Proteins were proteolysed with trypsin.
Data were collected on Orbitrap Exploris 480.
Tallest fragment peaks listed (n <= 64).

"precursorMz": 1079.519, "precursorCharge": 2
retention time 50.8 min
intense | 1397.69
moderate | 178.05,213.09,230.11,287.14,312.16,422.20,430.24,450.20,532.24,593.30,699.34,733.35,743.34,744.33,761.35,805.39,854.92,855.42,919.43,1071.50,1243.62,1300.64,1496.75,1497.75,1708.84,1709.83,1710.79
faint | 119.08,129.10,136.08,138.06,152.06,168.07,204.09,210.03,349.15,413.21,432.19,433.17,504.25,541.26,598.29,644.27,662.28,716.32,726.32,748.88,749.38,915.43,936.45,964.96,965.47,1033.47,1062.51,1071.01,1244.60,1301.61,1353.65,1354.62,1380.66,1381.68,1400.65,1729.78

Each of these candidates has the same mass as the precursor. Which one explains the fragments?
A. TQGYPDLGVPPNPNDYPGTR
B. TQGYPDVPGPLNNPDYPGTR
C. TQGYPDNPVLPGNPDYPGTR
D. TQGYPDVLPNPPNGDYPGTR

Pick B, TQGYPDVPGPLNNPDYPGTR. For the b and y ions, the match counts are 14 for A, 22 for B, 15 for C and 15 for D.

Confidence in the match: confident, 99%
Explained peaks:
136.08 → Y immonium
213.09 → b(2)-NH3
230.11 → b(2)
287.14 → b(3)
312.16 → int(PDV)
349.15 → int(QGY)
422.20 → a(4)
430.24 → y(4)
432.19 → b(4)-H2O
433.17 → b(4)-NH3
450.20 → b(4)
593.30 → y(5)
644.27 → b(6)-H2O
662.28 → b(6)
699.34 → y(13)++
733.35 → a(7)
743.34 → b(7)-H2O
748.88 → y(14)++
749.38 → y(14)++ M+1
761.35 → b(7)
805.39 → y(7)
854.92 → y(16)++
855.42 → y(16)++ M+1
915.43 → b(9)
919.43 → y(8)
936.45 → y(17)++
964.96 → y(18)++
965.47 → y(18)++ M+1
1033.47 → y(9)
1071.01 → p-NH3++
1243.62 → y(11)
1300.64 → y(12)
1353.65 → b(13)
1380.66 → y(13)-NH3
1397.69 → y(13)
1496.75 → y(14)
1497.75 → y(14) M+1
1708.84 → y(16)
1710.79 → b(16)-H2O